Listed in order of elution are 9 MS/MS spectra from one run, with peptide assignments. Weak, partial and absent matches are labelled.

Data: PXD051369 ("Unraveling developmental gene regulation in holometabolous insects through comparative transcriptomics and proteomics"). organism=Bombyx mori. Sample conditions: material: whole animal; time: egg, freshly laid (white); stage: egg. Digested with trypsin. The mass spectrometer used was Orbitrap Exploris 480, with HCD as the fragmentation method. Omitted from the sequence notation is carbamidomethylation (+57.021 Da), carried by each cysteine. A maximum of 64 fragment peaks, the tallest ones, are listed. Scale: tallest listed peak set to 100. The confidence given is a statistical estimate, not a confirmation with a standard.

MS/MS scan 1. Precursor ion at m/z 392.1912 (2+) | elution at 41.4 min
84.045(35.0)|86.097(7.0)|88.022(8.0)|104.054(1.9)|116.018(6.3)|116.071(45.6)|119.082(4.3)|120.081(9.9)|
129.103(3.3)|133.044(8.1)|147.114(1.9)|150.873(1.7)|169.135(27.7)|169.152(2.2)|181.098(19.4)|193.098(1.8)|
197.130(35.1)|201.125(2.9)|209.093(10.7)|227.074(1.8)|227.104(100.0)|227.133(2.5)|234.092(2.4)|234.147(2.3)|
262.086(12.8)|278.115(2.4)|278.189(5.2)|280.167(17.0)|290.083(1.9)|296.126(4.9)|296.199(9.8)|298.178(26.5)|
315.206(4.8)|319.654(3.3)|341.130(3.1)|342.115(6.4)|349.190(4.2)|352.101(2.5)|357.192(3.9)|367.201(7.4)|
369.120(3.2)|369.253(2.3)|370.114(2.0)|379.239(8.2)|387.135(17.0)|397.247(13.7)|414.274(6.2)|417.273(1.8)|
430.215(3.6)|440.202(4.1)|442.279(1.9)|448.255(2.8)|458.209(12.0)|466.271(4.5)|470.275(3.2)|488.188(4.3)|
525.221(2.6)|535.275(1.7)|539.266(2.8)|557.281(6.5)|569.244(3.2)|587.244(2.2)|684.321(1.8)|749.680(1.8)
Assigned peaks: 116.071 = y1 +P; 227.104 = y2 +Q[Ammonia-loss]; 387.135 = y3 +C; 488.188 = y4 +T; 197.130 = b2 +VP; 296.199 = b3 +V; 397.247 = b4 +T; 557.281 = b5 +C; 209.093 = y2-H2O; 569.244 = y5-H2O; 278.189 = b3-H2O; 379.239 = b4-H2O; 539.266 = b5-H2O; 169.135 = a2; 369.253 = a4; 201.125 = int VT; 234.092 = int TC-CO; 262.086 = int TC; 280.167 = int PVT-H2O; 298.178 = int PVT; 458.209 = int PVTC; 133.044 = immonium C(cam)
Interpretation: VPVTCQ[Ammonia-loss]P
Confidence: 90%
Matched intensity: 65%
Backbone bonds with an ion: 5 of 6

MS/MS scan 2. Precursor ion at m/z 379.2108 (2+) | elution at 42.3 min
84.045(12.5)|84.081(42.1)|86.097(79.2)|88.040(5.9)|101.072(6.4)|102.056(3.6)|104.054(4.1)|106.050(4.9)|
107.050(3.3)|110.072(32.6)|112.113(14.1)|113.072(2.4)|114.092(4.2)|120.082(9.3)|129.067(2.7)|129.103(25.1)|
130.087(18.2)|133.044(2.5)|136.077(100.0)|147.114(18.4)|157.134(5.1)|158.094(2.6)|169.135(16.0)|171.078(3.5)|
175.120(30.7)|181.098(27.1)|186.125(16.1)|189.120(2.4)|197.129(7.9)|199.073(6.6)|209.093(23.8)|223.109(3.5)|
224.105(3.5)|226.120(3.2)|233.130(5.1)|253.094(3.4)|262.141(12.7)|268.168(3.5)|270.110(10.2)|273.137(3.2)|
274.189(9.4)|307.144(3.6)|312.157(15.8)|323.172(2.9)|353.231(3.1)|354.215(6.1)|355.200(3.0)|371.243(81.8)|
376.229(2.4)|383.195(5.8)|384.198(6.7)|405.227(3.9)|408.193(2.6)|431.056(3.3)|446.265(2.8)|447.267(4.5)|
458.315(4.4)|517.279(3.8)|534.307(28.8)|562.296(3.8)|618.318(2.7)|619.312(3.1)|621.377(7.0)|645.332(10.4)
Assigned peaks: 147.114 = y1 +K; 262.141 = y2 +D; 446.265 = y4 +AI; 618.318 = y6 +GD; 197.129 = b2 +[Delta:H(2)C(2)]-LG; 312.157 = b3 +D; 383.195 = b4 +A; 129.103 = y1-H2O; 130.087 = y1-NH3; 112.113 = a1; 169.135 = a2; 355.200 = a4; 84.081 = immonium K-NH3; 86.097 = immonium L/I; 88.040 = immonium D
Interpretation: [Delta:H(2)C(2)]-LGDAIDK
Confidence: 75%

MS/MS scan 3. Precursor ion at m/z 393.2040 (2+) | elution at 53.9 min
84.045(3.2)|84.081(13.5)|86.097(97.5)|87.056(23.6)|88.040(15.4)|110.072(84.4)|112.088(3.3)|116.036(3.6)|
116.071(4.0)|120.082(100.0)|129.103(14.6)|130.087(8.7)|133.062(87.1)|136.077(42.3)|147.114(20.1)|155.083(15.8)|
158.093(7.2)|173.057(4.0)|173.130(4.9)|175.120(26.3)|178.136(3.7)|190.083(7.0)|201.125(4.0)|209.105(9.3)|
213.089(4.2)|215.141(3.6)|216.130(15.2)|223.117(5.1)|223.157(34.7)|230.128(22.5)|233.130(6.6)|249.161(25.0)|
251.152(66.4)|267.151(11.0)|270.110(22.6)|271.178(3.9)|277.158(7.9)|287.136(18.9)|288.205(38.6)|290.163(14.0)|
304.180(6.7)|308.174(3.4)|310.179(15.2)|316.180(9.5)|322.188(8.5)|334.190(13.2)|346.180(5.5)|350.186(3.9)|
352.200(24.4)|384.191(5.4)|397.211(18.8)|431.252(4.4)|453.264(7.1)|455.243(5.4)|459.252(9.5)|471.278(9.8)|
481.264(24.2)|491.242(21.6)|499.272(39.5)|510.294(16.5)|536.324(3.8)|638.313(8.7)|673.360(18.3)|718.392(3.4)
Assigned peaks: 133.062 = y1 +N; 190.083 = y2 +G; 287.136 = y3 +P; 251.152 = b2 +HL; 352.200 = b3 +T; 499.272 = b4 +F; 116.036 = y1-NH3; 173.057 = y2-NH3; 270.110 = y3-NH3; 334.190 = b3-H2O; 481.264 = b4-H2O; 223.157 = a2; 155.083 = int PG; 215.141 = int LT; 346.180 = int TFP; 86.097 = immonium L/I; 87.056 = immonium N; 110.072 = immonium H; 120.082 = immonium F
Interpretation: HLTFPGN
Confidence: 95%
Matched intensity: 57%
Backbone bonds with an ion: 5 of 6
Cleavage: one end was not made by the enzyme

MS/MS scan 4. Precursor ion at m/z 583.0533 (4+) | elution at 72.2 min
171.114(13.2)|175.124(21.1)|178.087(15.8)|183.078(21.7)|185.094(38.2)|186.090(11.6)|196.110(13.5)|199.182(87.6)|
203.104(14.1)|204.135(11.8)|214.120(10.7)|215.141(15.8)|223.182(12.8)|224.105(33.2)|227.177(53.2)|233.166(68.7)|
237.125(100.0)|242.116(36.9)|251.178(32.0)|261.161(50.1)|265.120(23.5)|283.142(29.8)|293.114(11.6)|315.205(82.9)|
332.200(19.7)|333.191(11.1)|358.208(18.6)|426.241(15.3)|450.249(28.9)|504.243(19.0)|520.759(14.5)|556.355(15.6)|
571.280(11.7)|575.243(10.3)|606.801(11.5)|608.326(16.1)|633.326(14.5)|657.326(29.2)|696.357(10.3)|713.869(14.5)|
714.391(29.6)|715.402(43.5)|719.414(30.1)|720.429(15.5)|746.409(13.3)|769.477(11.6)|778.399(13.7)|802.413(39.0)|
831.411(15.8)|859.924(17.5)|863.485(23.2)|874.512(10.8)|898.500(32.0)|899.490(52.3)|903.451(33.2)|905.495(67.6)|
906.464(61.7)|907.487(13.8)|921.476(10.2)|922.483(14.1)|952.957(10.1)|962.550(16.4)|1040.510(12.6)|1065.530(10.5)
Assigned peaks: 333.191 = y3 +ASR; 608.326 = y5 +FQ; 903.451 = y8 +TGH; 1040.510 = y9 +H; 520.759 = y9++; 571.280 = y10++ +T; 606.801 = y11++ +A; 657.326 = y12++ +T; 713.869 = y13++ +I; 859.924 = y15++ +YE; 227.177 = b2 +LL; 199.182 = a2
Interpretation: LLTPGQYEITATHTGHFQASR as its M+1 isotope
Confidence: 98%
Matched intensity: 19%
Backbone bonds with an ion: 10 of 20

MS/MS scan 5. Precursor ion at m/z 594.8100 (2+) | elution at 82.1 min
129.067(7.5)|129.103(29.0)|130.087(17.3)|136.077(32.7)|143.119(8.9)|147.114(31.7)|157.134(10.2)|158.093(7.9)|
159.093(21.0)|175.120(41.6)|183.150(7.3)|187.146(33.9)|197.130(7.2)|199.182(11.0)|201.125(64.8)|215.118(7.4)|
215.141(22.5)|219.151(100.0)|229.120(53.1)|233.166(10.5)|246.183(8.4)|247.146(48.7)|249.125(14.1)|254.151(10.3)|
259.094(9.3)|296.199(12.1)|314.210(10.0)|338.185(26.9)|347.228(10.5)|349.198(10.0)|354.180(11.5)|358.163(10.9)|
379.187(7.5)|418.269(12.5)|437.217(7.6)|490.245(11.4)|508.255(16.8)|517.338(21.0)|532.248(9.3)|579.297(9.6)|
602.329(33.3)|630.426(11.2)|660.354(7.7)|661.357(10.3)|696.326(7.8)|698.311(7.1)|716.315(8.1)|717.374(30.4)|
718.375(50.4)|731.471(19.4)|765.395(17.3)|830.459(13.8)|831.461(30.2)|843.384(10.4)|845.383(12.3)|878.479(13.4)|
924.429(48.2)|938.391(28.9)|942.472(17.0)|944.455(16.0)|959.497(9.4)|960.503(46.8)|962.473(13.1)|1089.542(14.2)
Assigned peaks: 175.120 = y1 +R; 490.245 = y3 +WE; 660.354 = y5 +GI; 717.374 = y6 +G; 830.459 = y7 +L; 959.497 = y8 +E; 229.120 = b2 +VE; 358.163 = b3 +E; 158.093 = y1-NH3; 942.472 = y8-NH3; 201.125 = a2; 159.093 = immonium W; 661.357 = y5 iso1; 718.375 = y6 iso1; 831.461 = y7 iso1; 960.503 = y8 iso1
Interpretation: VEELGGIWER as its M+1 isotope
Confidence: 99%
Matched intensity: 33%
Backbone bonds with an ion: 6 of 9

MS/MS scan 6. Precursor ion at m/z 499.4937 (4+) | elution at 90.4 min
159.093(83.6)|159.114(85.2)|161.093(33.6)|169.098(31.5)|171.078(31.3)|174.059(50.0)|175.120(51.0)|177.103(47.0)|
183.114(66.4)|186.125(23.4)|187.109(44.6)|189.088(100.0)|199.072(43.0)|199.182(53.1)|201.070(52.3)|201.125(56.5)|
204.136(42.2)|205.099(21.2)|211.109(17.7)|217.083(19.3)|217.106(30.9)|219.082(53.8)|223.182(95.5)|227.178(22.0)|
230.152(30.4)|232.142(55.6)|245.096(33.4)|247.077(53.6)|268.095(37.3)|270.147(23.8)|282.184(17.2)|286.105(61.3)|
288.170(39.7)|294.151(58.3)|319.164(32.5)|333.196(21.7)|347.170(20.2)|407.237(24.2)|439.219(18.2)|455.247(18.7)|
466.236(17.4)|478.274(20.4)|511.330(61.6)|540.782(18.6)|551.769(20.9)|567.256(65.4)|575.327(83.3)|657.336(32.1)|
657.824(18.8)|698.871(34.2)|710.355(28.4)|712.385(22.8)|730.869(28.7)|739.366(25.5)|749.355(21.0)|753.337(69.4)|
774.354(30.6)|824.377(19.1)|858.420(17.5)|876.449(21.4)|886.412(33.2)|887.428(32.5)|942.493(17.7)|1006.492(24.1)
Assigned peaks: 294.151 = y2 +M[Oxidation]K; 407.237 = y3 +L; 478.274 = y4 +A; 575.327 = y5 +P; 288.170 = y5++; 712.385 = y6 +H; 1006.492 = y8 +MY; 657.336 = y11++ +GLH; 730.869 = y12++ +F; 247.077 = b2 +MD; 230.152 = y2-CH4SO; 511.330 = y5-CH4SO; 858.420 = y7-NH3; 942.493 = y8-CH4SO; 698.871 = y12-CH4SO++; 219.082 = a2
Interpretation: MDTSVFGLHMYHPALM[Oxidation]K as its M+1 isotope
Confidence: 99%
Matched intensity: 24%
Backbone bonds with an ion: 9 of 16

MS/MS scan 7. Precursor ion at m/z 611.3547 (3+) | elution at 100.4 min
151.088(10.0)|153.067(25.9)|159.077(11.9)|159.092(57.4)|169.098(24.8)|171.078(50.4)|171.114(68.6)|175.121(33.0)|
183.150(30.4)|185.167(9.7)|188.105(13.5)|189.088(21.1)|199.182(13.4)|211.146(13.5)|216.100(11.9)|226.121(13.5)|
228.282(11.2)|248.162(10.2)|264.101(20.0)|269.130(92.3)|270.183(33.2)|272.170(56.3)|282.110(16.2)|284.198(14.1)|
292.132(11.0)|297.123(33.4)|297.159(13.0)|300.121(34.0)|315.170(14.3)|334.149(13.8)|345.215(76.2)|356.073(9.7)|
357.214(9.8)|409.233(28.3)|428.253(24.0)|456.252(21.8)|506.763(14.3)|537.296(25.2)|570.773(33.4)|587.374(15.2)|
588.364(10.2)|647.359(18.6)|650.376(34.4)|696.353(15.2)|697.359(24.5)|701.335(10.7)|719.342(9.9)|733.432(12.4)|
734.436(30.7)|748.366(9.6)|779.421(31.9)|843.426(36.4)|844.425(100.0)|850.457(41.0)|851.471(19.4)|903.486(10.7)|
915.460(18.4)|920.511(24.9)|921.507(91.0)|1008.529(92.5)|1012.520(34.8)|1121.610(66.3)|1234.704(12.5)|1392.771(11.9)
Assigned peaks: 175.121 = y1 +R; 272.170 = y2 +P; 409.233 = y3 +H; 537.296 = y4 +Q; 650.376 = y5 +L; 779.421 = y6 +E; 850.457 = y7 +A; 921.507 = y8 +A; 1008.529 = y9 +S; 1121.610 = y10 +L; 1234.704 = y11 +I; 1392.771 = y13 +SA; 171.114 = b2 +AV; 284.198 = b3 +L; 903.486 = y8-H2O; 297.159 = int K[Formyl]SA-H2O; 315.170 = int K[Formyl]SA; 357.214 = int LK[Formyl]S; 428.253 = int LK[Formyl]SA
Interpretation: AVLK[Formyl]SAILSAAELQHPR
Confidence: 90%
Matched intensity: 38%
Backbone bonds with an ion: 14 of 16

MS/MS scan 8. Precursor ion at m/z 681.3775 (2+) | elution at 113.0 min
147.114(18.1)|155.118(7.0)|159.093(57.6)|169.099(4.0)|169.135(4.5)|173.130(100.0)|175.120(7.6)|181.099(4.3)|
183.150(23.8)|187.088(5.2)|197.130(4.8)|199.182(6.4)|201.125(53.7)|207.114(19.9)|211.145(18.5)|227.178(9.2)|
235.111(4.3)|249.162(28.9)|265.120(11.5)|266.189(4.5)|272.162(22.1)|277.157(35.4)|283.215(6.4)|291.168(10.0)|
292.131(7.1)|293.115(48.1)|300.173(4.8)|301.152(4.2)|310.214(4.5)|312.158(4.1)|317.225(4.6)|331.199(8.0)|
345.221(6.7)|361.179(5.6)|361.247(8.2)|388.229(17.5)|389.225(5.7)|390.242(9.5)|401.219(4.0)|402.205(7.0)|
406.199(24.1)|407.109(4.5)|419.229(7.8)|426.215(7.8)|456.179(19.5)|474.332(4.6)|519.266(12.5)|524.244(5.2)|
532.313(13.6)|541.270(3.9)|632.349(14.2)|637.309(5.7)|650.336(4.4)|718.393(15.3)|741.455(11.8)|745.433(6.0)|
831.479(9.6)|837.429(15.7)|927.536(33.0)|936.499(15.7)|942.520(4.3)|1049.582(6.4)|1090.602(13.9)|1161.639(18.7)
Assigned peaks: 147.114 = y1 +K; 361.247 = y3 +TL; 474.332 = y4 +L; 741.455 = y7 +N[Ammonia-loss]GL; 927.536 = y8 +W; 1090.602 = y9 +Y; 1161.639 = y10 +A; 201.125 = b2 +SI; 272.162 = b3 +A; 173.130 = a2; 159.093 = immonium W
Interpretation: SIAYWN[Ammonia-loss]GLLTLK
Confidence: 70%

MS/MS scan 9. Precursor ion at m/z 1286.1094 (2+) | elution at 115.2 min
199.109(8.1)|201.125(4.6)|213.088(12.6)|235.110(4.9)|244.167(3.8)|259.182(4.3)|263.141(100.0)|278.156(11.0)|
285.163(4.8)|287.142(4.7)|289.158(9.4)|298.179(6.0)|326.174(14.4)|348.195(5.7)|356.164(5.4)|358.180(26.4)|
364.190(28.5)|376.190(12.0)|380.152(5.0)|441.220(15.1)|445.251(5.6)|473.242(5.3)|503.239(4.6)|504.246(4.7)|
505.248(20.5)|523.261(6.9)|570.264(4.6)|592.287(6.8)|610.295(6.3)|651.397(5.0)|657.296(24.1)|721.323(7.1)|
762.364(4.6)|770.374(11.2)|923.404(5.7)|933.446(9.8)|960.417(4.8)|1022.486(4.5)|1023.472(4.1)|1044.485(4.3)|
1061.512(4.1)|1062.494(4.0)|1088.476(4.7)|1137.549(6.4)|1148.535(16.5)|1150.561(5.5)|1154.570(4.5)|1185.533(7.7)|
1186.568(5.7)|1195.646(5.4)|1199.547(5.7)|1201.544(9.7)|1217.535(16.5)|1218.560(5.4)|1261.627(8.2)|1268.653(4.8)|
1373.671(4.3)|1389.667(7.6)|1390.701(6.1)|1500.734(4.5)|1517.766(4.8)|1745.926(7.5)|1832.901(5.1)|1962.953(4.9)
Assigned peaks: 278.156 = y2 +MK; 441.220 = y3 +Y; 570.264 = y4 +E; 657.296 = y5 +S; 770.374 = y6 +I; 933.446 = y7 +Y; 1061.512 = y8 +Q; 1148.535 = y9 +S; 1261.627 = y10 +L; 1389.667 = y11 +Q; 1517.766 = y12 +Q; 1832.901 = y15 +SDL; 289.158 = b2 +[Formyl]-LF; 376.190 = b3 +S; 523.261 = b4 +F; 610.295 = b5 +S; 1044.485 = y8-NH3; 1500.734 = y12-NH3; 358.180 = b3-H2O; 505.248 = b4-H2O; 592.287 = b5-H2O; 721.323 = b6-H2O; 348.195 = a3; 364.190 = int YIS; 380.152 = int SEY
Interpretation: [Formyl]-LFSFSESDLQQLSQYISEYMK
Confidence: 85%
Matched intensity: 45%
Backbone bonds with an ion: 16 of 20